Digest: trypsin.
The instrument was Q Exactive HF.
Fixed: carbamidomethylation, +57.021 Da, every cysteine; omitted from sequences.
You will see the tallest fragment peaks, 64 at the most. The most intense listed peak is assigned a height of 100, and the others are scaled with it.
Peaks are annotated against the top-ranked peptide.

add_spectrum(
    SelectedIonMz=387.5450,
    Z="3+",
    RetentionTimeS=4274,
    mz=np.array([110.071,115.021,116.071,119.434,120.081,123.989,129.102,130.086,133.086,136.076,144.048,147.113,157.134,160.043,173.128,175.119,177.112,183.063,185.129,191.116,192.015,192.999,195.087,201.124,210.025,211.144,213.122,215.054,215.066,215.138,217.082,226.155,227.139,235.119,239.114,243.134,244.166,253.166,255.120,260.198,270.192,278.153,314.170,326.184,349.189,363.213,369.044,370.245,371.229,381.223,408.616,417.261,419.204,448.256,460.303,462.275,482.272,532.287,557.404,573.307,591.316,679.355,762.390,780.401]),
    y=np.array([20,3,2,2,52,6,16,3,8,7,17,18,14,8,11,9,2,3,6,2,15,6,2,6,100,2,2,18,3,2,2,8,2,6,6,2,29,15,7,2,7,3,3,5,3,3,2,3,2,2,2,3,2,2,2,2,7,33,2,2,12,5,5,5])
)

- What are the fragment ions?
  * 110.071 = immonium H
* 120.081 = immonium F
* 129.102 = y1-H2O
* 130.086 = y1-NH3
* 147.113 = y1
* 191.116 = y3^2
* 226.155 = y2-H2O
* 227.139 = y2-NH3
* 244.166 = y2
* 253.166 = b2-NH3
* 270.192 = b2
* 363.213 = y3-H2O
* 381.223 = y3
* 417.261 = b3
* 419.204 = int(RFD)
* 482.272 = y4
* 532.287 = b4
* 679.355 = b5
* 762.390 = b6-H2O
* 780.401 = b6

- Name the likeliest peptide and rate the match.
  LRFDFTHPK - confident
Probably co-isolated: ALELAMK (2+), giving b2 185.129, y2 278.153, b3 314.170, y3 349.189, y4 462.275, y5 591.316